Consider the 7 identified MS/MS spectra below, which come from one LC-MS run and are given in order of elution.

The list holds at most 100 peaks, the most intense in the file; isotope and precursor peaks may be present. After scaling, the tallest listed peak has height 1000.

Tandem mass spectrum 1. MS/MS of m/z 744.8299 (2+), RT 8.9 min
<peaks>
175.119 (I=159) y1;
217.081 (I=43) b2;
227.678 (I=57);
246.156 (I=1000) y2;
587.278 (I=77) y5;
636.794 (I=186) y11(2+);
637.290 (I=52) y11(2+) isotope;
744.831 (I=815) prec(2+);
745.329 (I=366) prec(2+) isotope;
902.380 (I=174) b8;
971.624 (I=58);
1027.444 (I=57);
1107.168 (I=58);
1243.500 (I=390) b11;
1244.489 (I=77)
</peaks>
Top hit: TDTSERPDEPDAR
Estimated confidence: 90%

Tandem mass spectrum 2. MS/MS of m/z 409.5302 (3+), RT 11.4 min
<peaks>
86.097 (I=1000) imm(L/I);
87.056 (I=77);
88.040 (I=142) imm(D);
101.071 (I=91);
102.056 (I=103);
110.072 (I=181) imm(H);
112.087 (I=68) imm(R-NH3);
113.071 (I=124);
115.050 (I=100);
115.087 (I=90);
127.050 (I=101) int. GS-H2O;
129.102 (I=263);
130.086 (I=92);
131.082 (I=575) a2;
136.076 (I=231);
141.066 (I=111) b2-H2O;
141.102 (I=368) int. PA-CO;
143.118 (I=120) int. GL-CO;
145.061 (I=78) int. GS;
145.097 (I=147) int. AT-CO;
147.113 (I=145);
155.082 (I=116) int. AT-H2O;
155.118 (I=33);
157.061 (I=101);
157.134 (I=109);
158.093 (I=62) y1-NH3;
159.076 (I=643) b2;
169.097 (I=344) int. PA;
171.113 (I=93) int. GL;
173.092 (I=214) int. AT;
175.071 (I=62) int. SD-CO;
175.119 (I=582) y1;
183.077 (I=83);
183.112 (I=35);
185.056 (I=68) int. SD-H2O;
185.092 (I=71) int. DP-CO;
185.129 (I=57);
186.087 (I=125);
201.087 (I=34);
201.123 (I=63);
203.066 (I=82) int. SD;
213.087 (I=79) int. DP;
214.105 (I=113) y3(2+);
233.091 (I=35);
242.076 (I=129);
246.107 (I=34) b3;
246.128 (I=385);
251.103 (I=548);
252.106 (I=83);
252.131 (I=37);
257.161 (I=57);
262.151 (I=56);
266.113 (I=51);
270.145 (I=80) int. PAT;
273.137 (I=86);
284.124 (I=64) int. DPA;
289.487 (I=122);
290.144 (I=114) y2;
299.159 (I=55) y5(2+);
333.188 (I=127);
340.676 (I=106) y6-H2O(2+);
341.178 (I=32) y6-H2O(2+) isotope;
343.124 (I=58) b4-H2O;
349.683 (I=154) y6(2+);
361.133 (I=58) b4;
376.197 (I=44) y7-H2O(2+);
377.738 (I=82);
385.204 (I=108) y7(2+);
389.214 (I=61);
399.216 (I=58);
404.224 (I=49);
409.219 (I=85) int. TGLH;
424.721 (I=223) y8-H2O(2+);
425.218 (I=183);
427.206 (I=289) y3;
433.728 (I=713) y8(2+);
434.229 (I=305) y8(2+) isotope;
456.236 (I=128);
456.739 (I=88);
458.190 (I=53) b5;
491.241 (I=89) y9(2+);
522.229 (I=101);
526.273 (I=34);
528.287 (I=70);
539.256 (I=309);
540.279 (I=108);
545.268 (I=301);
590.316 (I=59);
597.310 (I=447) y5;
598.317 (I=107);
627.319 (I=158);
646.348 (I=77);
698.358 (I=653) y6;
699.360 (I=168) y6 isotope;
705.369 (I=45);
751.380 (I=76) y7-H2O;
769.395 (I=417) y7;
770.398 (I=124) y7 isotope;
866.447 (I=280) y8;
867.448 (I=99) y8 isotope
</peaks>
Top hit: TGSDPATGLHDR
Estimated confidence: 99%
Probable second peptide in the scan: EALGGAVTHNQK (3+), giving 147.113 = y1, 201.087 = b2, 389.214 = y3, 526.273 = y4, 598.317 = b7, 627.319 = y5

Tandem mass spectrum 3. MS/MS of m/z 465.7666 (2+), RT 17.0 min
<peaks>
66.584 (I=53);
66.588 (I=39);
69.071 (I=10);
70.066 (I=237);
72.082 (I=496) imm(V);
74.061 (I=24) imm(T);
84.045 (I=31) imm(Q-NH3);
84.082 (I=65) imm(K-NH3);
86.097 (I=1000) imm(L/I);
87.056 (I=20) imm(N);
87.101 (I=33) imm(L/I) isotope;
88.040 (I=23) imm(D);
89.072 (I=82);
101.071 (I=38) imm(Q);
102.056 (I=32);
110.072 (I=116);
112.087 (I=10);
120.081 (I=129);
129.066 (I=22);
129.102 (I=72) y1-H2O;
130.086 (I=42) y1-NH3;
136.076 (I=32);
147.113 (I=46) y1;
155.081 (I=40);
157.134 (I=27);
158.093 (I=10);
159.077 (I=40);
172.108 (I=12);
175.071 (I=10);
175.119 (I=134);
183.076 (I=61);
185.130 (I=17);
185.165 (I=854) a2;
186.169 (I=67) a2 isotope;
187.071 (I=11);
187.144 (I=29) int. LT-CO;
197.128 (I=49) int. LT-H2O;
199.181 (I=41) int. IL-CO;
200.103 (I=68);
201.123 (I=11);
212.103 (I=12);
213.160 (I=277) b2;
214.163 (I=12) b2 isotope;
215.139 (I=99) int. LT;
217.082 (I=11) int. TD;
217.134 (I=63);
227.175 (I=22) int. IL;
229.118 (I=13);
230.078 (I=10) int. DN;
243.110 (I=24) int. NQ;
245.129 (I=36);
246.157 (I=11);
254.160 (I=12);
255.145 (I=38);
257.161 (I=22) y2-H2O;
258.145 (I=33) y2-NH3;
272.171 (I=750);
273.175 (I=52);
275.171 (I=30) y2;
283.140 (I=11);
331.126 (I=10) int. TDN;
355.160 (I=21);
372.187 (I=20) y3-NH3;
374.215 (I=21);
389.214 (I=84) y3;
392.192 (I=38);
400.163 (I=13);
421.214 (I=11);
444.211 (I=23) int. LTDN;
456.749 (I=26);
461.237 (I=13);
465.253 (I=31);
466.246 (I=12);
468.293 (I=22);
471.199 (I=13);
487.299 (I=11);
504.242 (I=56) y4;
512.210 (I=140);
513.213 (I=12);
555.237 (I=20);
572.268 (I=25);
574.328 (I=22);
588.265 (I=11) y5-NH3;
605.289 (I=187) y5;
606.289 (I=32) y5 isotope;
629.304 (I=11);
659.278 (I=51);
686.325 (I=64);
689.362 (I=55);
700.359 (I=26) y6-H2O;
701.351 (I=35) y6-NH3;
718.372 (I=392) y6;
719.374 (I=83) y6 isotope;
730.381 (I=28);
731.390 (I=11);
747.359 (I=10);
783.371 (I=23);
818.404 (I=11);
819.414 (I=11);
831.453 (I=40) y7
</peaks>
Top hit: VILTDNQK
Estimated confidence: 99%

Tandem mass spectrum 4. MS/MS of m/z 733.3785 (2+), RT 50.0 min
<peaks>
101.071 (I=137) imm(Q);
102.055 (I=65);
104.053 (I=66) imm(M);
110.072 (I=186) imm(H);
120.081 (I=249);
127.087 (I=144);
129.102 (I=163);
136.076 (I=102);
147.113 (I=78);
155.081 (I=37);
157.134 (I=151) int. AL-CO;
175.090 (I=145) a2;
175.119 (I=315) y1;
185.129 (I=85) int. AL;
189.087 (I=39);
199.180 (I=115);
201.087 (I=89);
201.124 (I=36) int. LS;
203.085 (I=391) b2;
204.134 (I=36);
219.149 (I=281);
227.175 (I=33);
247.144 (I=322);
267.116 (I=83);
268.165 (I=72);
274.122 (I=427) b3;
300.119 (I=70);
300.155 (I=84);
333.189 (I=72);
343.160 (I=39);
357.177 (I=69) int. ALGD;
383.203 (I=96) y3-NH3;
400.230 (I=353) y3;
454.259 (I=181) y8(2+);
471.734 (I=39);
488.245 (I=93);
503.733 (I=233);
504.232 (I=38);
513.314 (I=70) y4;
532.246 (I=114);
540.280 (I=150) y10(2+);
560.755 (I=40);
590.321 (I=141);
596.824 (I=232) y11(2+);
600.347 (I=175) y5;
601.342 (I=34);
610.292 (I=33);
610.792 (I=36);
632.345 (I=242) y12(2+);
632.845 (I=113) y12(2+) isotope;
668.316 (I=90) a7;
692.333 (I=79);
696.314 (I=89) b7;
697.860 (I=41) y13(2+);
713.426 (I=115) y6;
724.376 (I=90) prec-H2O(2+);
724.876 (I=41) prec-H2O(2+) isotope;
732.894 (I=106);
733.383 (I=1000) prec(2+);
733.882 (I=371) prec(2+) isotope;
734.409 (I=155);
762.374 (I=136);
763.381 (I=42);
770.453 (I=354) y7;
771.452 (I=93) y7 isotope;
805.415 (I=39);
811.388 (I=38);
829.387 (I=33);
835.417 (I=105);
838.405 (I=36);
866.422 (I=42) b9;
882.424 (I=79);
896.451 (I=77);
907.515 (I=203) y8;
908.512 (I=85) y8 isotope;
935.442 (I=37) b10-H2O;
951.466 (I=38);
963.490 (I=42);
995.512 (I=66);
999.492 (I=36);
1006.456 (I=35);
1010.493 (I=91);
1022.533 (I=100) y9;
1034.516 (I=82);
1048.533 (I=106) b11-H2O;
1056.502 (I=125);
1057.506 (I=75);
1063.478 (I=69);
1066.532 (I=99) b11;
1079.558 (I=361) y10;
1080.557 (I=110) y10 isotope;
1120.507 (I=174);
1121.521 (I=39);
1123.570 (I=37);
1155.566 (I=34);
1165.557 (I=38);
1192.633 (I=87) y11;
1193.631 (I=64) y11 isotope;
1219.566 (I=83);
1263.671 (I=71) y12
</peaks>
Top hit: AMALGDHGLSLPQR
Estimated confidence: 90%

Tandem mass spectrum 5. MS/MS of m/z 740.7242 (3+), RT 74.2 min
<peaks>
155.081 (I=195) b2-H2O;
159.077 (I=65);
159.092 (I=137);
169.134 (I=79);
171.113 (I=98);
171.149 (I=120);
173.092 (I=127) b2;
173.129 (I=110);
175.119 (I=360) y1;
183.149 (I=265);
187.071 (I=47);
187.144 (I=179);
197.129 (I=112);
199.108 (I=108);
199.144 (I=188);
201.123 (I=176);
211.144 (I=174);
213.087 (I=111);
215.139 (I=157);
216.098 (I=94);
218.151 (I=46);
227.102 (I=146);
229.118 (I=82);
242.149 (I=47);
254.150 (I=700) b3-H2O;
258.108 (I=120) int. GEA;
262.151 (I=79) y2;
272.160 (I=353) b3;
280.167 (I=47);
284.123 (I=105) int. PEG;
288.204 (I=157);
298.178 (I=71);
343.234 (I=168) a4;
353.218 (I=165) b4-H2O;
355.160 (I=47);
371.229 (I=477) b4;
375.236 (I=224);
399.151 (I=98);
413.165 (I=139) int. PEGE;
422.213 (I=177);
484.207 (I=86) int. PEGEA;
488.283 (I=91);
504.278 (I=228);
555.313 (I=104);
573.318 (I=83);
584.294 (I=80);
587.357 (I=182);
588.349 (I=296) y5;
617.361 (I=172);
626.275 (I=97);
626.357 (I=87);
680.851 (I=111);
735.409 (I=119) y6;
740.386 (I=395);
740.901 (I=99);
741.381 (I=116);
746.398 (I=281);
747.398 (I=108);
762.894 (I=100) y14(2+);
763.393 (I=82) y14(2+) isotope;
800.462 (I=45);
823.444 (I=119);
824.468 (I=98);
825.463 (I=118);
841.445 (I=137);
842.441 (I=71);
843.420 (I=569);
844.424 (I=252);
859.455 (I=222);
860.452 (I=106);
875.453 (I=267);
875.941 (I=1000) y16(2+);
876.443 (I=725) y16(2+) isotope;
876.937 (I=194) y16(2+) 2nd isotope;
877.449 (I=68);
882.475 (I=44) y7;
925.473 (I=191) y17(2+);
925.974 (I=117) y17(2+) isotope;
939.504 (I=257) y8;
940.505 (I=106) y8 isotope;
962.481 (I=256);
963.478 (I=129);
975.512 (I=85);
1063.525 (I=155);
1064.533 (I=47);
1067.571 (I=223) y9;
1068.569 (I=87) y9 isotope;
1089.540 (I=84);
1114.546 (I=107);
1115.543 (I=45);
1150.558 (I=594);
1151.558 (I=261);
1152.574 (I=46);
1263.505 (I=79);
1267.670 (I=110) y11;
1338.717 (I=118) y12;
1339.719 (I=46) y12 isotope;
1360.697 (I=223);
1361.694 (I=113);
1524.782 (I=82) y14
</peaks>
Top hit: ATVVVPEGEASIQGFFPTKSR
Estimated confidence: 99%
Probable second peptide in the scan: LTGTSLASQPLSTSEELESLR (3+), giving 215.139 = b2, 288.204 = y2, 375.236 = y3, 504.278 = y4, 617.361 = y5, 859.455 = b9, 962.481 = y8, 1063.525 = y9, 1150.558 = y10, 1360.697 = y12

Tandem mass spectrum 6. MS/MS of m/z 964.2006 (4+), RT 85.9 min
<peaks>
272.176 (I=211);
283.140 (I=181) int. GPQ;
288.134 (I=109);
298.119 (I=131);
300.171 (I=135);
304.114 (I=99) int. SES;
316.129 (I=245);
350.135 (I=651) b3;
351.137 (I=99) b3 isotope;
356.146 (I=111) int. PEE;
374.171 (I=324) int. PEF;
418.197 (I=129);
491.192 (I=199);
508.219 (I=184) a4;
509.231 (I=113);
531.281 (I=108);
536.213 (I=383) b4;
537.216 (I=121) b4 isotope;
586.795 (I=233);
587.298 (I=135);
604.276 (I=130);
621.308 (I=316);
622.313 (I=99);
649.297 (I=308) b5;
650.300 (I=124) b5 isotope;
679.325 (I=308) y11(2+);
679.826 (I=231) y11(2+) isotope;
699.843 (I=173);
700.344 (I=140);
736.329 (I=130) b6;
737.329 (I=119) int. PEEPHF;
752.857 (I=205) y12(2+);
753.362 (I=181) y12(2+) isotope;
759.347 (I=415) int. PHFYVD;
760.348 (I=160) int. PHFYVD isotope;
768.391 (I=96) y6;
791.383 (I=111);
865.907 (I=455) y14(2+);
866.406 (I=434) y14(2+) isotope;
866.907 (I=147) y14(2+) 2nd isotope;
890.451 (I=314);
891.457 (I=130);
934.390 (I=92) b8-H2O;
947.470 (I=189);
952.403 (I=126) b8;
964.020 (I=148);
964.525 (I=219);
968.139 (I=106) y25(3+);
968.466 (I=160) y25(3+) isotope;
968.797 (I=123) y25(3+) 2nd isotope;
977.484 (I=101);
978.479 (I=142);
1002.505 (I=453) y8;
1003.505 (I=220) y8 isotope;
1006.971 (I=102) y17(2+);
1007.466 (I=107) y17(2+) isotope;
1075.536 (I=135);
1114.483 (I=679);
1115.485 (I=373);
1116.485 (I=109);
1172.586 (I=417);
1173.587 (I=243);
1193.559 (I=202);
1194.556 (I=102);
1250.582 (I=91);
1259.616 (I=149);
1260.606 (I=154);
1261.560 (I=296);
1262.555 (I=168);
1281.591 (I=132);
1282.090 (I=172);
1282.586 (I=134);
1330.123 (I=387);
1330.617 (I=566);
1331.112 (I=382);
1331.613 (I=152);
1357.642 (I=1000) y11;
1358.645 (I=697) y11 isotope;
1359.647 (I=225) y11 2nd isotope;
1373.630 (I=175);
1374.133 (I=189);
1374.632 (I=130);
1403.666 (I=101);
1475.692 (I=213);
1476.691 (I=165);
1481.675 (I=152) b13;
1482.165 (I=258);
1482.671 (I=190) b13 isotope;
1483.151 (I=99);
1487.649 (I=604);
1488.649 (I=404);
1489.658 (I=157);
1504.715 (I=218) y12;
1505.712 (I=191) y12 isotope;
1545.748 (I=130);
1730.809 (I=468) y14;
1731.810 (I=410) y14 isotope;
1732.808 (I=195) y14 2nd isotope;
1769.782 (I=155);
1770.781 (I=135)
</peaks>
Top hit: GYEWLSESPPPTHNFVGPQPEFPEEPHFYVDPK
Estimated confidence: 99%

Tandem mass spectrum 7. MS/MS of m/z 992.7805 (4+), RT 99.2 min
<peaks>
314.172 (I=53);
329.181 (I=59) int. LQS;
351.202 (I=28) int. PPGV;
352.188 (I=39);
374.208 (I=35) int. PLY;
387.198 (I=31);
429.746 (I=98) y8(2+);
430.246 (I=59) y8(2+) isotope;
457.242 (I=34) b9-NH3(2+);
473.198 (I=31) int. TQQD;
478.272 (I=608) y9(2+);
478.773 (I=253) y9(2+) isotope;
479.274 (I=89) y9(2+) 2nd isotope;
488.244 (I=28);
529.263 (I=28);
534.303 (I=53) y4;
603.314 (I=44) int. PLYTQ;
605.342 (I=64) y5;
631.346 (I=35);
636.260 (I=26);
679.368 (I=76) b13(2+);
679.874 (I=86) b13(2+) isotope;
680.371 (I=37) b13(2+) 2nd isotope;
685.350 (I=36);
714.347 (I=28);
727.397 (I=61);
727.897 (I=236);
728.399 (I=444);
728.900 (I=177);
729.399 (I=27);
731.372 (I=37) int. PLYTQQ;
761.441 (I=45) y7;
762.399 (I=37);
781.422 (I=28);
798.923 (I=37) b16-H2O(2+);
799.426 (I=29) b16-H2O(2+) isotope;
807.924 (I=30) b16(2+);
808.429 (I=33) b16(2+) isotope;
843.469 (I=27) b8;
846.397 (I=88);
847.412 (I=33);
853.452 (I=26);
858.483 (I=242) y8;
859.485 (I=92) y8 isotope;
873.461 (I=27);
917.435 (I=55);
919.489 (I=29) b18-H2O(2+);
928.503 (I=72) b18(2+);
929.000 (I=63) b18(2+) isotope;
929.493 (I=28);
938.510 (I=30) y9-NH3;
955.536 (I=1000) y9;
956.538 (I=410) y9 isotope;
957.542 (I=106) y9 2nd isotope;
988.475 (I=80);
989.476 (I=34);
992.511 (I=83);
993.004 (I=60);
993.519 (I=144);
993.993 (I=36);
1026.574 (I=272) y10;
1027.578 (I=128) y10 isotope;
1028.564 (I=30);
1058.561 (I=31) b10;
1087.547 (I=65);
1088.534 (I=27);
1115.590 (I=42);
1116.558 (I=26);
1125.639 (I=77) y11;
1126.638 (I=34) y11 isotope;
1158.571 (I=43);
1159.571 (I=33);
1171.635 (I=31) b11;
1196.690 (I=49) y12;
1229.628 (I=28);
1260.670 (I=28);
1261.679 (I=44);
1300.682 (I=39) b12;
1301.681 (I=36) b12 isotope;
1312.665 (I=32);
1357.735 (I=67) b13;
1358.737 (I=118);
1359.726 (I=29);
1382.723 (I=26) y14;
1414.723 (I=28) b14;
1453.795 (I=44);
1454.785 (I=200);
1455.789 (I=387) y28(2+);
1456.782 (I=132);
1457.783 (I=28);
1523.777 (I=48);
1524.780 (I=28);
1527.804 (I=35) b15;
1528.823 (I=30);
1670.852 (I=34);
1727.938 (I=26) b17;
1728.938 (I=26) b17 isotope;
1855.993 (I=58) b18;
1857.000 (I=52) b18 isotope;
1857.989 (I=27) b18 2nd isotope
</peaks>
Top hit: GKPFTALQSQLEGGLSLQPLYTQQDAAVAPPGVAPYVR
Estimated confidence: 99%

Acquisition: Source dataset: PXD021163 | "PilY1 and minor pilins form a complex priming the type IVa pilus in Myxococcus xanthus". Origin (species): Myxococcus xanthus DK 1622. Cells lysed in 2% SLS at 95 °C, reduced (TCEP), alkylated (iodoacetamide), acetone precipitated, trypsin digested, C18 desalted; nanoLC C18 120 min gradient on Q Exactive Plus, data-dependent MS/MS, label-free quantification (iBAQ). Sample conditions: strain: DK1622 derivative. The protease used was trypsin.